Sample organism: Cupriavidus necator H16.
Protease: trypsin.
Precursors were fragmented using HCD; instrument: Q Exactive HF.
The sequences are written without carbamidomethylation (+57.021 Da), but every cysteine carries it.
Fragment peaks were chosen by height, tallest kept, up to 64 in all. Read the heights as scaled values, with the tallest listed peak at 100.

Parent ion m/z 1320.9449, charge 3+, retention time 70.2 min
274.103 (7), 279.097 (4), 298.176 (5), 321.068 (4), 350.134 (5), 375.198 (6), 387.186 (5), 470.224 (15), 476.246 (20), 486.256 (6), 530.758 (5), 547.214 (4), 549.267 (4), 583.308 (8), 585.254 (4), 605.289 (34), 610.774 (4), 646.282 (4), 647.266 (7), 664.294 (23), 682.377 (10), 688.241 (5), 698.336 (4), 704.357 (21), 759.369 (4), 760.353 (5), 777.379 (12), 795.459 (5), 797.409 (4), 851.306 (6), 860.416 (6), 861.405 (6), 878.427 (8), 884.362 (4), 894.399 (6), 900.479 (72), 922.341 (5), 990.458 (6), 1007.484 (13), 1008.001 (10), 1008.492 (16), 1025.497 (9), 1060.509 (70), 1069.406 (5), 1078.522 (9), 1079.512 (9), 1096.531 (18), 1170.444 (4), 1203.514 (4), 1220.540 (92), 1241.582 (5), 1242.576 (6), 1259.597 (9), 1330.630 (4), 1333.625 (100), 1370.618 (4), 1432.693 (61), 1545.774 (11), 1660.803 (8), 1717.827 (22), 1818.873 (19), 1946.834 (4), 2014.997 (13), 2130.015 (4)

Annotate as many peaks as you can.
  375.198 y(3) +EAR
  476.246 y(4) +T
  605.289 y(5) +E
  704.357 y(6) +V
  900.479 y(8) +PV
  1060.509 y(9) +C
  530.758 y(9)^2
  1220.540 y(10) +C
  610.774 y(10)^2
  1333.625 y(11) +L
  1432.693 y(12) +V
  1545.774 y(13) +I
  1660.803 y(14) +D
  1717.827 y(15) +G
  1818.873 y(16) +T
  2014.997 y(18) +PV
  1008.001 y(18)^2
  2130.015 y(19) +D
  279.097 b(2) +DY
  350.134 b(3) +A
  664.294 b(6) +TNV
  777.379 b(7) +L
  878.427 b(8) +T
  1025.497 b(9) +F
  1096.531 b(10) +A
  1259.597 b(11) +Y
  1330.630 b(12) +A
  1946.834 b(17)
  1203.514 y(10)-NH3
  547.214 b(5)-H2O
  646.282 b(6)-H2O
  647.266 b(6)-NH3
  759.369 b(7)-H2O
  760.353 b(7)-NH3
  860.416 b(8)-H2O
  861.405 b(8)-NH3
  1007.484 b(9)-H2O
  1078.522 b(10)-H2O
  1079.512 b(10)-NH3
  1241.582 b(11)-H2O
  1242.576 b(11)-NH3
  274.103 int TGD
  298.176 int PVT
  321.068 int CC
  387.186 int TGDI
  470.224 int PVTGD
  583.308 int PVTGDI
  1008.492 b(9)-H2O isotope

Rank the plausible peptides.
DYATNVLTFAYAENEEDPVTGDIVLCCPVVETEAR
Match probability: 0.99

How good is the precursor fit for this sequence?
Error in ppm: +1.2 (calculated m/z 1320.9433).

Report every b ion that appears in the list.
b2, b3, b6, b7, b8, b9, b10, b11, b12 and b17.